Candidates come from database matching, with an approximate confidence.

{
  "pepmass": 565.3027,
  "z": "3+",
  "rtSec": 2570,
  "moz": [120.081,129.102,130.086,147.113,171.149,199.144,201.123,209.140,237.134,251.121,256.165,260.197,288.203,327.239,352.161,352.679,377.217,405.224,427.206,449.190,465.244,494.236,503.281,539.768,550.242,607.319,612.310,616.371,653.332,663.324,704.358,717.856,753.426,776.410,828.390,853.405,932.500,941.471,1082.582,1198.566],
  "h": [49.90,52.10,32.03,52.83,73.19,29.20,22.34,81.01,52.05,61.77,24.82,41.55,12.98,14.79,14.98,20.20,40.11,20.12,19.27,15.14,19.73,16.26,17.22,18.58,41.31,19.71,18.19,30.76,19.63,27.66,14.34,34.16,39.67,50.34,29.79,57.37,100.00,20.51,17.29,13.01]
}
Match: HVDLFSEIHLNELK (secure, 99%)
PTMs: none
Calculated monoisotopic mass: 1692.8835 Da
Explained intensity: 52%
Bonds covered: 11 of 13
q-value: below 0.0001
Protein's organism: Nezara viridula
Observed mass: 1692.886 Da
Annotated peaks: 120.081 (Imm-F); 129.102 (y1-18); 130.086 (y1-17); 147.113 (y1); 209.140 (a2); 237.134 (b2); 260.197 (y2); 352.161 (b3); 377.217 (y6^2+); 465.244 (b4); 494.236 (int(HLNE)); 503.281 (y4); 539.768 (b9^2+); 612.310 (b5); 616.371 (y5); 653.332 (b11^2+); 717.856 (b12^2+); 753.426 (y6); 828.390 (b7); 941.471 (b8); 1082.582 (y9)
Another precursor seems to contribute: VVGVLLGC(+57.02)WK [z=2] - 199.144 (b2); 256.165 (b3); 550.242 (y4); 663.324 (y5); 776.410 (y6); 932.500 (y8)

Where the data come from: Organism: Nezara viridula. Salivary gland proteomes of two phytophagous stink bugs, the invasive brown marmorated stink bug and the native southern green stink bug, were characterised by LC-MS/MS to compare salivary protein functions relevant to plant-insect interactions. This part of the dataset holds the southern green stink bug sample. Recorded for this sample: material: salivary glands; sex and stage: mature female; extract: soluble protein extract, trypsin digest. Protein cleavage by trypsin. What were the spectra measured on? Q Exactive Plus.